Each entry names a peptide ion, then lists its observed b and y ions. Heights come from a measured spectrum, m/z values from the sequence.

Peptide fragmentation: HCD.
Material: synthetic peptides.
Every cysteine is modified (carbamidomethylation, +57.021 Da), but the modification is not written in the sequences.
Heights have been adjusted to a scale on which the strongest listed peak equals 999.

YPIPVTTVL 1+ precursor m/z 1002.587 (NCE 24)
261.123 (I=20) b(2)
374.207 (I=40) b(3)
433.266 (I=30) y(4)
471.260 (I=20) b(4)
570.329 (I=210) b(5)
629.387 (I=999) y(6)
671.376 (I=120) b(6)
742.471 (I=60) y(7)
772.424 (I=180) b(7)
839.524 (I=30) y(8)
871.492 (I=569) b(8)

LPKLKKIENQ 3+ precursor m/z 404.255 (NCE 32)
147.076 (I=609) y(1)
211.144 (I=150) b(2)
261.119 (I=160) y(2)
339.239 (I=529) b(3)
475.823 (I=220) b(8) 2+
500.811 (I=310) y(8) 2+
549.338 (I=999) y(9) 2+
631.341 (I=170) y(5)
708.513 (I=130) b(6)
759.436 (I=270) y(6)
872.520 (I=470) y(7)
1000.615 (I=160) y(8)

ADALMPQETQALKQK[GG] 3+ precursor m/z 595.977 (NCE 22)
187.071 (I=110) b(2)
258.108 (I=170) b(3)
261.156 (I=10) y(1)
371.193 (I=130) b(4)
502.233 (I=90) b(5)
517.309 (I=30) y(3)
594.323 (I=20) y(9) 2+
630.393 (I=30) y(4)
642.849 (I=999) y(10) 2+
699.358 (I=40) b(13) 2+
701.430 (I=40) y(5)
708.369 (I=529) y(11) 2+
763.388 (I=20) b(14) 2+
764.911 (I=100) y(12) 2+
800.430 (I=180) y(13) 2+
829.489 (I=20) y(6)
857.943 (I=40) y(14) 2+
930.537 (I=20) y(7)
1059.579 (I=20) y(8)
1284.691 (I=20) y(10)

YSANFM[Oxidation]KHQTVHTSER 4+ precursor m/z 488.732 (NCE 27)
175.119 (I=20) y(1)
251.103 (I=90) b(2)
315.154 (I=50) y(5) 2+
391.194 (I=30) y(3)
457.226 (I=20) y(11) 3+
479.241 (I=30) y(8) 2+
487.563 (I=10) b(12) 3+
492.241 (I=80) y(4)
506.249 (I=60) y(12) 3+
544.263 (I=160) y(13) 3+
547.771 (I=70) y(9) 2+
567.942 (I=609) y(14) 3+
596.953 (I=999) y(15) 3+
611.818 (I=30) y(10) 2+
629.300 (I=70) y(5)
685.336 (I=30) y(11) 2+
728.369 (I=20) y(6)
758.870 (I=40) y(12) 2+
815.891 (I=30) y(13) 2+
829.416 (I=20) y(7)

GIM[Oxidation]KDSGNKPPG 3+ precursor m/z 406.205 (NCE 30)
171.113 (I=120) b(2)
173.092 (I=310) y(2)
270.145 (I=999) y(3)
318.148 (I=20) b(3)
398.240 (I=80) y(4)
450.233 (I=80) y(9) 2+
474.234 (I=10) b(9) 2+
512.283 (I=30) y(5)
522.761 (I=20) b(10) 2+
523.750 (I=300) y(10) 2+
569.304 (I=50) y(6)
656.336 (I=60) y(7)
771.363 (I=90) y(8)
899.458 (I=10) y(9)

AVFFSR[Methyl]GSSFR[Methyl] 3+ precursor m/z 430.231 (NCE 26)
171.113 (I=70) b(2)
189.135 (I=20) y(1)
412.722 (I=70) y(7) 2+
486.257 (I=220) y(8) 2+
550.780 (I=20) b(10) 2+
552.282 (I=10) b(5)
559.791 (I=999) y(9) 2+
567.289 (I=20) y(5)
609.325 (I=40) y(10) 2+

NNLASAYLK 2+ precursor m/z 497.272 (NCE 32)
147.113 (I=240) y(1)
229.093 (I=689) b(2)
260.197 (I=260) y(2)
342.177 (I=230) b(3)
413.214 (I=30) b(4)
494.297 (I=160) y(4)
581.329 (I=629) y(5)
652.366 (I=999) y(6)
765.451 (I=410) y(7)
879.493 (I=60) y(8)

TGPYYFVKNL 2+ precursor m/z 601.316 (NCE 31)
132.102 (I=120) y(1)
159.076 (I=240) b(2)
246.145 (I=370) y(2)
256.129 (I=250) b(3)
374.240 (I=759) y(3)
419.193 (I=230) b(4)
473.308 (I=270) y(4)
522.282 (I=999) y(8) 2+
535.769 (I=40) b(9) 2+
550.792 (I=60) y(9) 2+
582.256 (I=100) b(5)
620.377 (I=450) y(5)
729.324 (I=100) b(6)
783.440 (I=609) y(6)
828.393 (I=140) b(7)
946.503 (I=220) y(7)
956.488 (I=40) b(8)
1043.556 (I=120) y(8)
1070.531 (I=50) b(9)
1100.578 (I=70) y(9)

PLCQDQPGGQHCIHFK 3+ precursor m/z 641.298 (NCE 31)
147.113 (I=235) y(1)
211.144 (I=411) b(2)
294.181 (I=333) y(2)
371.175 (I=176) b(3)
421.211 (I=78) y(6) 2+
431.240 (I=176) y(3)
590.788 (I=666) y(10) 2+
614.260 (I=196) b(5)
654.817 (I=78) y(11) 2+
689.785 (I=59) b(12) 2+
704.355 (I=215) y(5)
712.330 (I=176) y(12) 2+
742.319 (I=157) b(6)
776.360 (I=157) y(13) 2+
814.856 (I=137) b(14) 2+
841.414 (I=196) y(6)
856.375 (I=999) y(14) 2+
912.917 (I=274) y(15) 2+
1026.494 (I=59) y(8)
1083.515 (I=78) y(9)
1180.568 (I=568) y(10)

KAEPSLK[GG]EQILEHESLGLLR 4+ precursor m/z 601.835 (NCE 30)
175.119 (I=140) y(1)
200.139 (I=100) b(2)
288.203 (I=80) y(2)
329.182 (I=509) b(3)
401.287 (I=50) y(3)
426.235 (I=80) b(4)
434.748 (I=140) b(7) 2+
458.309 (I=390) y(4)
462.767 (I=350) y(8) 2+
494.272 (I=30) b(12) 3+
499.269 (I=70) b(8) 2+
513.267 (I=270) b(5)
527.288 (I=170) y(9) 2+
539.958 (I=30) b(13) 3+
563.299 (I=80) b(9) 2+
571.393 (I=180) y(5)
582.972 (I=60) b(14) 3+
583.830 (I=759) y(10) 2+
593.664 (I=290) y(14) 3+
619.841 (I=50) b(10) 2+
626.351 (I=589) b(6)
631.358 (I=130) y(15) 3+
640.372 (I=679) y(11) 2+
658.425 (I=519) y(6)
692.720 (I=659) y(17) 3+
704.401 (I=440) y(12) 2+
740.904 (I=40) b(12) 2+
759.413 (I=70) y(19) 3+
768.923 (I=999) y(13) 2+
787.467 (I=370) y(7)
809.433 (I=60) b(13) 2+
868.489 (I=90) b(7)
889.992 (I=270) y(14) 2+
924.526 (I=190) y(8)
946.534 (I=50) y(15) 2+
990.050 (I=30) y(16) 2+
997.531 (I=30) b(8)
1038.576 (I=50) y(17) 2+
1053.569 (I=130) y(9)
1166.653 (I=110) y(10)

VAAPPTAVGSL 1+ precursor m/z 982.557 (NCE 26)
339.203 (I=20) b(4)
537.303 (I=80) b(6)
608.340 (I=180) b(7)
644.361 (I=30) y(7)
707.409 (I=300) b(8)
741.414 (I=999) y(8)
764.430 (I=60) b(9)
812.451 (I=150) y(9)
851.462 (I=50) b(10)

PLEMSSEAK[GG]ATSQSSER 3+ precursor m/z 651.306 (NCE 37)
175.119 (I=250) y(1)
211.144 (I=290) b(2)
304.162 (I=30) y(2)
340.187 (I=360) b(3)
391.194 (I=80) y(3)
471.227 (I=90) b(4)
478.226 (I=200) y(4)
558.259 (I=60) b(5)
606.284 (I=200) y(5)
645.291 (I=60) b(6)
693.316 (I=480) y(6)
774.334 (I=60) b(7)
794.364 (I=799) y(7)
845.371 (I=70) b(8)
865.401 (I=999) y(8)
1107.539 (I=150) y(9)
1178.576 (I=130) y(10)
1307.619 (I=50) y(11)

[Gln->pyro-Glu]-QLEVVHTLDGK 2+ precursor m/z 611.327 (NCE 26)
147.113 (I=70) y(1)
204.134 (I=999) y(2)
225.123 (I=100) b(2)
319.161 (I=140) y(3)
335.680 (I=60) y(6) 2+
354.166 (I=450) b(3)
385.214 (I=90) y(7) 2+
432.245 (I=110) y(4)
434.748 (I=170) y(8) 2+
453.234 (I=460) b(4)
499.269 (I=120) y(9) 2+
533.293 (I=310) y(5)
552.303 (I=90) b(5)
670.352 (I=639) y(6)
689.362 (I=140) b(6)
769.420 (I=360) y(7)
790.409 (I=70) b(7)
868.489 (I=60) y(8)
903.493 (I=40) b(8)
997.531 (I=20) y(9)
1018.520 (I=410) b(9)
1075.542 (I=40) b(10)

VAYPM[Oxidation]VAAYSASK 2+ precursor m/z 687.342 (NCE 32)
147.113 (I=40) y(1)
171.113 (I=150) b(2)
234.145 (I=70) y(2)
305.182 (I=30) y(3)
334.176 (I=30) b(3)
392.214 (I=60) y(4)
472.231 (I=20) y(9) 2+
520.758 (I=999) y(10) 2+
555.277 (I=80) y(5)
578.264 (I=20) b(5)
602.289 (I=170) y(11) 2+
626.314 (I=100) y(6)
697.352 (I=180) y(7)
796.420 (I=190) y(8)
943.455 (I=80) y(9)
1040.508 (I=220) y(10)
1140.539 (I=20) b(11)
1203.571 (I=20) y(11)